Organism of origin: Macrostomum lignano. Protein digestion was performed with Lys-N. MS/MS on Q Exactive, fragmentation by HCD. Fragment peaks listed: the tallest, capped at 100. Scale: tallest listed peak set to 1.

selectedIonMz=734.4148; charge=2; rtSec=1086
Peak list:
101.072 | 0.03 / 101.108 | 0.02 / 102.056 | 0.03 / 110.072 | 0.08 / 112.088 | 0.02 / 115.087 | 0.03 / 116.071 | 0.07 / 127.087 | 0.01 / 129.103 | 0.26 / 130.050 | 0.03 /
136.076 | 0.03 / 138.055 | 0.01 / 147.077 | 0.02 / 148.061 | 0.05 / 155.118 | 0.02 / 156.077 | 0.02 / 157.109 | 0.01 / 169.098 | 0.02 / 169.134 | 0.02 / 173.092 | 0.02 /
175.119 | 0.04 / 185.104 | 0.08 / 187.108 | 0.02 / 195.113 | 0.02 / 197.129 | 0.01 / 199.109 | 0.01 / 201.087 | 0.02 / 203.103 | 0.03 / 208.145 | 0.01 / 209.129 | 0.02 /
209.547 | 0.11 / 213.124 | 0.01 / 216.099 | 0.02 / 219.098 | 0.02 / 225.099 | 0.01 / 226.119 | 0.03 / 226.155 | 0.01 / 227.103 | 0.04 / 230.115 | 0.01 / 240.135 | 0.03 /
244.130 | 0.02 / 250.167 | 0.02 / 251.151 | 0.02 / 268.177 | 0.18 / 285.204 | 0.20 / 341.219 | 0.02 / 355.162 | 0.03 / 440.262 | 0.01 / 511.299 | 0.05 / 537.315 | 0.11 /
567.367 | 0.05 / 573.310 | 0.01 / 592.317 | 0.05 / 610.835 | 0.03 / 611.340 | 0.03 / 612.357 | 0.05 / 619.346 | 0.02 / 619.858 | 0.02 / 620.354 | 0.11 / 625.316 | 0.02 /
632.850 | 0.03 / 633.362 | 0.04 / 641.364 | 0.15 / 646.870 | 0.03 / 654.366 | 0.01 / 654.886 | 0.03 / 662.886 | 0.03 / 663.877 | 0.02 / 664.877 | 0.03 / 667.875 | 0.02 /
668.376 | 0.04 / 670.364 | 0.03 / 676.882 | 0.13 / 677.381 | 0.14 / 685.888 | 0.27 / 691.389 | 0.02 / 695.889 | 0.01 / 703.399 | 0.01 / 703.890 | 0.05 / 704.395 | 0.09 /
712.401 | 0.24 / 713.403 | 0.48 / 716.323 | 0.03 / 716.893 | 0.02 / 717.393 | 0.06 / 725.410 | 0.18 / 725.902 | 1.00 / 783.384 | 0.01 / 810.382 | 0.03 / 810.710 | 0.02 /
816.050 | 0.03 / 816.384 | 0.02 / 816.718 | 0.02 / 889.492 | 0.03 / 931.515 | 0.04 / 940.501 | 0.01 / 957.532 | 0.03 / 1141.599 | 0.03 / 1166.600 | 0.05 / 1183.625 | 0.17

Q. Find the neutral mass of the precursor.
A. Take the m/z, subtract 1.00728, multiply what remains by 2, and you get 1466.815 Da.

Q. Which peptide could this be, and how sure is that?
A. KRPETYRPPRAP (0.99)

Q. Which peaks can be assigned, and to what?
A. a_1 101.108 | E immonium 102.056 | R-17 immonium 112.088 | y_1 116.071 | Y immonium 136.076 | y_2-18 169.098 | y_2 187.108 | int(PP) 195.113 | int(PE-28) 199.109 | int(PE) 227.103 | b_2-17 268.177 | b_2 285.204 | y_4 440.262 | b_4 511.299 | y_5 537.315 | y_10(2+) 592.317 | b_10-17(2+) 632.850 | b_10(2+) 641.364 | b_11-18(2+) 667.875 | b_11-17(2+) 668.376 | y_11(2+) 670.364 | b_11(2+) 676.882 | b_11(2+) iso1 677.381 | p-18(2+) 725.410 | p-17(2+) 725.902 | b_7 931.515 | y_8-17 940.501 | y_8 957.532 | y_10-17 1166.600 | y_10 1183.625

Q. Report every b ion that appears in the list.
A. b2, b4, b7, b10 and b11.

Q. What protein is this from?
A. Large ribosomal subunit protein uL23 N-terminal domain-containing protein (BOX15_Mlig022537g1, A0A267G2U2), residues 29 to 40; it is shared, with other genes numbering 1.